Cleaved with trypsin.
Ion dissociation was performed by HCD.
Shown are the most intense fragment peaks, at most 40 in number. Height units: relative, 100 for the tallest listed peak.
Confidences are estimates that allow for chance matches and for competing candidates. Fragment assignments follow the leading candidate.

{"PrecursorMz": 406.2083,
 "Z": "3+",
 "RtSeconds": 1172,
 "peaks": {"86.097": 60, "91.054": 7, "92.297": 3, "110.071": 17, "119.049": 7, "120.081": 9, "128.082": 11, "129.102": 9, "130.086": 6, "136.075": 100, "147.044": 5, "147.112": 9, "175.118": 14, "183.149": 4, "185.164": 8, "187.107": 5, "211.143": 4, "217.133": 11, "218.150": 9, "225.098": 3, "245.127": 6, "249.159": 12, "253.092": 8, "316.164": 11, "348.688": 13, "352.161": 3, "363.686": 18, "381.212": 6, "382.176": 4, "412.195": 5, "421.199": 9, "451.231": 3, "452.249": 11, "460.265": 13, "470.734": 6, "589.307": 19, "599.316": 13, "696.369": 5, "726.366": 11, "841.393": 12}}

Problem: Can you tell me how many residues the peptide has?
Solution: 9 residues in total.

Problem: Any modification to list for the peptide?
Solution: No.

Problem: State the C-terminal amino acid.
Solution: R, that is, arginine.

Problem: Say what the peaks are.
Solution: 175.118 = y1 | 460.265 = y3 | 589.307 = y4 | 726.366 = y5 | 363.686 = y5++ | 841.393 = y6 | 421.199 = y6++ | 470.734 = y7++ | 412.195 = y6-H2O++ | 249.159 = a2 | 225.098 = internal-DH-CO | 253.092 = internal-DH | 352.161 = internal-VDH | 86.097 = imm L/I | 110.071 = imm H | 136.075 = imm Y

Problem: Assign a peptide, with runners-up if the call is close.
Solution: YLVDHEWVR - 99%
Another precursor seems to contribute: LPFAYAK/2 at m/z 405.23, with 147.112 = y1 | 211.143 = b2 | 218.150 = y2 | 381.212 = y3 | 452.249 = y4 | 599.316 = y5 | 696.369 = y6